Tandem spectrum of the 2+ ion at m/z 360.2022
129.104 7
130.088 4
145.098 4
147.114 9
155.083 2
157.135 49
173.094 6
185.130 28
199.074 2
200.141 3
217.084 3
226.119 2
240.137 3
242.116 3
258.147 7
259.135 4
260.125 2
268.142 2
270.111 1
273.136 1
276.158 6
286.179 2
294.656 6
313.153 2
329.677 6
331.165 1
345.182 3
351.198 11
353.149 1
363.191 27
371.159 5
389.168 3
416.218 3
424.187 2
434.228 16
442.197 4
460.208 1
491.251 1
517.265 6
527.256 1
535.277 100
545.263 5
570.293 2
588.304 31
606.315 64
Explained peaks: 535.277 y5, 606.315 y6, 157.135 a2, 588.304 y6-H2O, 185.130 b2, 363.191 y3, 434.228 y4, 351.198 precursor-H2O++, 147.114 y1, 258.147 y2-H2O, 129.104 y1-H2O, 276.158 y2, 173.094 int AT, 294.656 y6-H2O++, 517.265 y5-H2O, 130.088 y1-NH3, 145.098 int AT-CO, 259.135 y5-H2O++, 345.182 y3-H2O, 217.084 int SE, 389.168 int TASE, 242.116 int TAS-H2O, 416.218 y4-H2O, 268.142 y5++, 260.125 int TAS, 155.083 int AT-H2O, 199.074 int SE-H2O, 286.179 b3, 331.165 int ATAS
Likeliest peptide: LATASEK - 80%; or IATASEK - 15%
Neutral mass: 718.390 Da

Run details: Sample species: Homo sapiens. Proteolysis was carried out with trypsin. Ions fragmented via HCD.